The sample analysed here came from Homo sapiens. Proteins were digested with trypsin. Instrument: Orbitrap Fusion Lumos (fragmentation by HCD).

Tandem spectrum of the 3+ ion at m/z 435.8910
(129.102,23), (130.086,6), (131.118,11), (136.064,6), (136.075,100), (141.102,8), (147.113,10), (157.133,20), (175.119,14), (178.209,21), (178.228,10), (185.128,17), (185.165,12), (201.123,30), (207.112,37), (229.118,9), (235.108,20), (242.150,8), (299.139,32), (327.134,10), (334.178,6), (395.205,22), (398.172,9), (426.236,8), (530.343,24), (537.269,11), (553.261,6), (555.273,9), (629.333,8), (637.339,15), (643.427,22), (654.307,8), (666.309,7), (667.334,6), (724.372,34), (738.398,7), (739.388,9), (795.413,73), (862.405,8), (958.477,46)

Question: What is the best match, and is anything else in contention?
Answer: IAYYASK[+114.0429]GYR (very strong, 99%)

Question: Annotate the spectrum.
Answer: 136.075 = imm(Y) | 157.133 = a2 | 175.119 = y1 | 185.128 = b2 | 207.112 = internal-AY-CO | 235.108 = internal-AY | 299.139 = internal-YY-CO | 327.134 = internal-YY | 395.205 = y3 | 398.172 = internal-AYY | 637.339 = y4 | 724.372 = y5 | 795.413 = y6 | 958.477 = y7

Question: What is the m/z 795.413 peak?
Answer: The peak at m/z 795.413 belongs to y6, i.e. the last 6 residues (ASKGYR), charge 1+.